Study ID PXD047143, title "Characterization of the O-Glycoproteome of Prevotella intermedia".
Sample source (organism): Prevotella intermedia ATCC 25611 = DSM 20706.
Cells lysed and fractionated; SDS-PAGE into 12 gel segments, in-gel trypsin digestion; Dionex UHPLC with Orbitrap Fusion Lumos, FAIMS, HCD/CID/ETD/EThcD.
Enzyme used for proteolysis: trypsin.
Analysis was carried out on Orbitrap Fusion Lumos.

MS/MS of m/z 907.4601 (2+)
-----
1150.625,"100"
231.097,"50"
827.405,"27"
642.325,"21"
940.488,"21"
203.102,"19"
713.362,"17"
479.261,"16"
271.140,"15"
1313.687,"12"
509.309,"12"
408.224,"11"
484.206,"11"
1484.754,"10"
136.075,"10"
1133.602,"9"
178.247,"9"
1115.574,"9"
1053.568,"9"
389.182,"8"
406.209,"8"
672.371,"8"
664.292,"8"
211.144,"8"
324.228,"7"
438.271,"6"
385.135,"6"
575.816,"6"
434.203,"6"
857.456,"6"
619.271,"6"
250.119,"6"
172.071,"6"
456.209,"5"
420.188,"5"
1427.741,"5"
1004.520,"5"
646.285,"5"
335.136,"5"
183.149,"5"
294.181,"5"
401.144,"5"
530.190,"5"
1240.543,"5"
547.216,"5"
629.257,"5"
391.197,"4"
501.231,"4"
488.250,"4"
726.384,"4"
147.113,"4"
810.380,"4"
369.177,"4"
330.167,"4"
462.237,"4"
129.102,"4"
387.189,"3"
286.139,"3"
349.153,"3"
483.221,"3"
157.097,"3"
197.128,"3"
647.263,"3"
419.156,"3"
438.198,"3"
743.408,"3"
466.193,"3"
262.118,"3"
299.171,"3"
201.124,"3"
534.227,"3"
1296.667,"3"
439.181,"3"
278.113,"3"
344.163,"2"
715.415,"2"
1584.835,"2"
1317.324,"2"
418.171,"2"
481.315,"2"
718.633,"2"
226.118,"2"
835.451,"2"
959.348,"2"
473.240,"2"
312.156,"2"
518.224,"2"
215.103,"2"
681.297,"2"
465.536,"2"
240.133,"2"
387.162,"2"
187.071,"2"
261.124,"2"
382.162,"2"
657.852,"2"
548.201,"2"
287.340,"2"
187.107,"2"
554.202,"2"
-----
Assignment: TEVGNYPIINAYANFK, firm
PTMs: none | Chemical formula: C84H124N20O25 | Theoretical neutral mass: 1812.9046 Da | Mass error: +0.5 ppm | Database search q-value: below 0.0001 | Measured neutral mass: 1812.906 Da | Order not fixed by the main ion series: T1-E2
Fragment ions: 129.10: y1-H2O, 136.08: imm. Y, 147.11: y1, 157.10: internal VG, 172.07: internal GN, 183.15: internal PI-CO, 203.10: a2, 211.14: internal PI, 231.10: b2, 250.12: internal NY-CO, 261.12: internal YP, 262.12: internal NF, 271.14: internal VGN, 278.11: internal NY, 286.14: internal EVG, 294.18: y2, 299.17: internal INA, 312.16: b3-H2O, 324.23: internal PII, 330.17: b3, 335.14: internal GNY, 349.15: internal NAY, 369.18: b4-H2O, 387.19: b4, 391.20: y3-NH3, 408.22: y3, 420.19: internal NAYA, 434.20: internal VGNY, 438.27: internal PIIN, 462.24: y4-NH3, 479.26: y4, 483.22: b5-H2O, 484.21: b5-NH3, 488.25: internal NYPI, 501.23: b5, 509.31: internal PIINA, 575.82: y10^2+, 642.33: y5, 646.29: b6-H2O, 647.26: b6-NH3, 664.29: b6, 672.37: internal PIINAY, 713.36: y6, 810.38: y7-NH3, 827.41: y7, 940.49: y8, 1053.57: y9, 1133.60: y10-NH3, 1150.63: y10, 1296.67: y11-NH3, 1313.69: y11, 1427.74: y12, 1484.75: y13